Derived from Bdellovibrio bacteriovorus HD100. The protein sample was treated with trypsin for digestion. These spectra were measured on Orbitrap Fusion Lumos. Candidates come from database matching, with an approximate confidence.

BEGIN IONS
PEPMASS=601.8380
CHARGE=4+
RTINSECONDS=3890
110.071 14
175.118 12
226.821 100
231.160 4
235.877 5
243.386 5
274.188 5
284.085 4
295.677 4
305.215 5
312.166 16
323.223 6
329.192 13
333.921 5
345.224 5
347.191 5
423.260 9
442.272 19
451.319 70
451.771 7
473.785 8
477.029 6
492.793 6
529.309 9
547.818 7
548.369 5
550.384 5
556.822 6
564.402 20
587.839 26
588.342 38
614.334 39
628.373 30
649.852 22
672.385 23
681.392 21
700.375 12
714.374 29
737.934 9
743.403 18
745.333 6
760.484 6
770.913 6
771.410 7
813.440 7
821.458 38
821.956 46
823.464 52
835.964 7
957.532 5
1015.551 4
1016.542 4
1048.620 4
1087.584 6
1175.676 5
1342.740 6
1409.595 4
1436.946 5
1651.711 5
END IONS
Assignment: (+304.21)-LLTQHSQDAELGQDLK(+304.21)
Assignment confidence: confident
PTMs: a TMTpro tag on the N-terminus and a TMTpro tag on K16; Mass error: -1.1 ppm; Backbone bonds with an ion: 9 of 15; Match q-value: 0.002
Explained peaks: 451.32 -> y1, 614.33 -> b8 2+, 714.37 -> b10 2+, 649.85 -> b9 2+, 564.40 -> y2, 110.07 -> imm(H), 547.82 -> b7-H2O 2+, 771.41 -> b11 2+ isotope, 770.91 -> b11 2+, 556.82 -> b7 2+, 492.79 -> b6 2+, 760.48 -> b4, 274.19 -> y2-NH3 2+, 305.22 -> cleaved tag